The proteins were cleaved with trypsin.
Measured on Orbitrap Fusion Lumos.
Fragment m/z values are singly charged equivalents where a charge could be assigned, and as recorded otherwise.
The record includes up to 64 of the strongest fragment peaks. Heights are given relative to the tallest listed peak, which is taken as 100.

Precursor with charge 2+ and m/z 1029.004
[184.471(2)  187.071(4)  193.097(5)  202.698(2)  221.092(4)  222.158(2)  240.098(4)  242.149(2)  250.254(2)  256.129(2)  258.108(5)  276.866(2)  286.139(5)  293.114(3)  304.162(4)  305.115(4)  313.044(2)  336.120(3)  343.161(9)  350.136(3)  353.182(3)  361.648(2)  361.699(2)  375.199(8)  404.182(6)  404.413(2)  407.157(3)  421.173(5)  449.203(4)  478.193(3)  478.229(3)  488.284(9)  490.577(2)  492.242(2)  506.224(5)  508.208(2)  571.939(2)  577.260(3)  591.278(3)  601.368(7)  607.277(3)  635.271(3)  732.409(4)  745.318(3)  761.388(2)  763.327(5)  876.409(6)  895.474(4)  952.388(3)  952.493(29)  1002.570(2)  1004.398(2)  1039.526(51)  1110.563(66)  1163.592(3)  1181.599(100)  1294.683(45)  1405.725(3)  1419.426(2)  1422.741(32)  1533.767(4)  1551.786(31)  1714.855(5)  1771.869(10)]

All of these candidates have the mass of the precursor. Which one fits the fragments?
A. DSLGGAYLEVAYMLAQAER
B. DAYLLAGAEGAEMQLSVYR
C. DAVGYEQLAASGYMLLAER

DAVGYEQLAASGYMLLAER, listed as C. Matched b and y ion counts: 2 for A, 2 for B and 22 for C.

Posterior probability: 99%
Marked peaks: 187.071 [b(2)], 193.097 [int(GY-CO)], 221.092 [int(GY)], 240.098 [int(EQ-H2O)], 242.149 [int(QL)], 258.108 [int(EQ)], 286.139 [b(3)], 293.114 [int(YE)], 304.162 [y(2)], 343.161 [b(4)], 350.136 [int(GYE)], 375.199 [y(3)], 421.173 [int(YEQ)], 449.203 [int(VGYE)], 478.193 [int(GYEQ)], 478.229 [a(5)], 488.284 [y(4)], 506.224 [b(5)], 601.368 [y(5)], 607.277 [a(6)], 635.271 [b(6)], 732.409 [y(6)], 745.318 [b(7)-H2O], 763.327 [b(7)], 876.409 [b(8)], 895.474 [y(7)], 952.493 [y(8)], 1039.526 [y(9)], 1110.563 [y(10)], 1163.592 [y(11)-H2O], 1181.599 [y(11)], 1294.683 [y(12)], 1405.725 [y(13)-NH3], 1422.741 [y(13)], 1533.767 [y(14)-H2O], 1551.786 [y(14)], 1714.855 [y(15)], 1771.869 [y(16)]